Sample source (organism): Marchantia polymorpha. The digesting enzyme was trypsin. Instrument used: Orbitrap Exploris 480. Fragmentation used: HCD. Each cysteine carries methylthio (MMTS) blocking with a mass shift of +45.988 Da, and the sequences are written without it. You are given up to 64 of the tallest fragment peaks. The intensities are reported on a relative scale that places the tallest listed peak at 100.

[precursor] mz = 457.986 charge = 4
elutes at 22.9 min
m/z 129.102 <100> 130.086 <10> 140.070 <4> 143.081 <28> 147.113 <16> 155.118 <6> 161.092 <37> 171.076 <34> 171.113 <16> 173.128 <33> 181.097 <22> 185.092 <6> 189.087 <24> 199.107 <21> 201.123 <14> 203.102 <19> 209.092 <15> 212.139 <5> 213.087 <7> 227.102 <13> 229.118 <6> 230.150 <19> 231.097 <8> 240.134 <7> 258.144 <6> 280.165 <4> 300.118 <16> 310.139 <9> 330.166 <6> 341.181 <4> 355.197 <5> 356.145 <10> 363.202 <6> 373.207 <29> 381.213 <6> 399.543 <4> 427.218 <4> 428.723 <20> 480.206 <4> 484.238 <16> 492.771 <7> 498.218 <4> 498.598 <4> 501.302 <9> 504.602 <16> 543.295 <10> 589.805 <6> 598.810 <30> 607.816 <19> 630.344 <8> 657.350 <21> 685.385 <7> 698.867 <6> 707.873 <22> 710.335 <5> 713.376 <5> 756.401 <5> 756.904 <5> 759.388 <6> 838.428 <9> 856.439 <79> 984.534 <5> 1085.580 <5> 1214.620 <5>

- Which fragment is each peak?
  147.113 → y1
373.207 → y3
501.302 → y4
630.344 → y5
759.388 → y6
856.439 → y7
428.723 → y7^2
984.534 → y8
492.771 → y8^2
1085.580 → y9
543.295 → y9^2
1214.620 → y10
607.816 → y10^2
657.350 → y11^2
707.873 → y12^2
756.401 → y13^2
504.602 → y13^3
189.087 → b2
129.102 → y1-H2O
130.086 → y1-NH3
258.144 → y2-H2O
355.197 → y3-H2O
838.428 → y7-H2O
598.810 → y10-H2O^2
698.867 → y12-H2O^2
171.076 → b2-H2O
300.118 → b3-H2O
498.218 → b5-H2O
161.092 → a2
171.113 → int(PT-CO)
173.128 → int(TV-CO)
181.097 → int(PT-H2O)
199.107 → int(PT)
201.123 → int(TV)
203.102 → int(TE-CO)
209.092 → int(EP-H2O)
212.139 → int(TK-H2O)
213.087 → int(TE-H2O)
227.102 → int(EP)
229.118 → int(VE)
230.150 → int(TK)
231.097 → int(TE)
330.166 → int(TVE)
356.145 → int(PEE)
427.218 → int(EPTV)
484.238 → int(KPEE)
710.335 → int(PEEKPE)
756.904 → y13^2+i

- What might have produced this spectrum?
  STEPTVETKPEEKPEK
Match confidence: firm
Runners-up: none found

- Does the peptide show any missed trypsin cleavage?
  No missed cleavages.

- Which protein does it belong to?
  H15 domain-containing protein (AXG93_1855s1010, A0A176VLP1), residues 18 to 33.

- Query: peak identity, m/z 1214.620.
  That's y10 at m/z 1214.620, in other words the last 10 residues (ETKPEEKPEK), charge 1+.